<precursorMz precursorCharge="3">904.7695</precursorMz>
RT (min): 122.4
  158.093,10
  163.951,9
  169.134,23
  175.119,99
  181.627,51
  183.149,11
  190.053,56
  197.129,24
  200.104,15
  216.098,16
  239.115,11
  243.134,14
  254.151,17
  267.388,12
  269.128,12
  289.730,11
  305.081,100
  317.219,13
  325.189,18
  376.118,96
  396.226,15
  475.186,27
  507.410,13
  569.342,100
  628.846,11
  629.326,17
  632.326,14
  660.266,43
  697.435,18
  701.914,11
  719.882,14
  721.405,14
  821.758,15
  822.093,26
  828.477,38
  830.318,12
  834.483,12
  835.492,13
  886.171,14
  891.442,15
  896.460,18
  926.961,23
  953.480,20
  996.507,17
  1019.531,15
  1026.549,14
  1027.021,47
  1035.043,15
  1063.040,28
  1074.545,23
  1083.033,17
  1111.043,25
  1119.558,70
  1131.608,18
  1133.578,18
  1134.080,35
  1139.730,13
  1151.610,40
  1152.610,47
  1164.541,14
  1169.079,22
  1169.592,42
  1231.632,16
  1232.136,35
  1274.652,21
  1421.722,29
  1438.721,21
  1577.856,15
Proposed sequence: [Acetyl]-M[Oxidation]DAVNAFNQELFSLMDMKPPISR (very strong, 99%)
Mods: acetylation on the N-terminus and oxidation on M1 | Formula: C118H186N30O37S3 | Monoisotopic mass: 2711.2757 Da | Source protein: SR-related and CTD-associated factor 4 isoform X2 (Scaf4, A0A9J7K5A9)
Interpreted peaks:
- 175.119: y1
- 569.342: y5
- 697.435: y6
- 828.477: y7
- 1074.545: y9
- 1274.652: y11
- 1421.722: y12
- 896.460: y15 2+
- 953.480: y16 2+
- 1027.021: y17 2+
- 1119.558: y19 2+
- 1169.079: y20 2+
- 190.053: b1
- 305.081: b2
- 376.118: b3
- 475.186: b4
- 660.266: b6
- 158.093: y1-NH3
- 629.326: y11-NH3 2+
- 1111.043: y19-NH3 2+
- 243.134: internal EL
Another precursor seems to contribute: KLDALTTGFGFPVGAATLADEVGVDVAQHVAEDLGK, 4+, precursor 903.72. Ions: y3 317.219, y6 632.326, y9 996.507, b11 1151.610

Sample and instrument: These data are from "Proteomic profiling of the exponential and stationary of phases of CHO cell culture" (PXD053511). Source organism: Cricetulus griseus. Sample details: strain: CHO-K1GS (non-antibody producing); material: cell pellet; medium: CD FortiCHO with 4 mM L-glutamine; treatment: cycloheximide before harvest; dose: 100 µg/ml for 5 min; time: 96 h (exponential phase). enzyme=trypsin. Data were collected with HCD fragmentation on Orbitrap Eclipse.